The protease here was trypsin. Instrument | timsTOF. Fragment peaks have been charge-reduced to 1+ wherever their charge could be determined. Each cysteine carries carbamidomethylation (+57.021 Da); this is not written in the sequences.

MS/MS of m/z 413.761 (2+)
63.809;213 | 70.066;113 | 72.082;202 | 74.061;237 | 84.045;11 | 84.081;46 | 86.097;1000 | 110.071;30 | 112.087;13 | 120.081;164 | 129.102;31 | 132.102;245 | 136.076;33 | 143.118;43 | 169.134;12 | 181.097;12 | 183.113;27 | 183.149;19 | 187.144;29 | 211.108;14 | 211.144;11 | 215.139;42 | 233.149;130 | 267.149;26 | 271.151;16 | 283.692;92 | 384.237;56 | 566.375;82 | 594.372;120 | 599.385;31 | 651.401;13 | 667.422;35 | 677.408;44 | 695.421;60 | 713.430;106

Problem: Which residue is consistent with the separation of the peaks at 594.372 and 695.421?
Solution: Difference 101.049, in line with threonine (T) (residue mass 101.048).

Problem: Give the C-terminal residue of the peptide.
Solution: L/I = leucine or isoleucine.

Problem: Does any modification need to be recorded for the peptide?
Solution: None.

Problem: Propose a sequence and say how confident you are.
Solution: LNRPLTL
Reliability: 0.98

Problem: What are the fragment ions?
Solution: 132.102 -> y1 +L, 233.149 -> y2 +T, 599.385 -> y5 +RPL, 713.430 -> y6 +N, 384.237 -> b3 +LNR, 594.372 -> b5 +PL, 695.421 -> b6 +T, 215.139 -> y2-H2O, 211.108 -> b2-NH3, 677.408 -> b6-H2O, 566.375 -> a5, 667.422 -> a6, 183.149 -> internal PL-CO, 211.144 -> internal PL, 271.151 -> internal NR, 70.066 -> imm(P), 74.061 -> imm(T), 86.097 -> imm(L/I), 112.087 -> imm(R-NH3)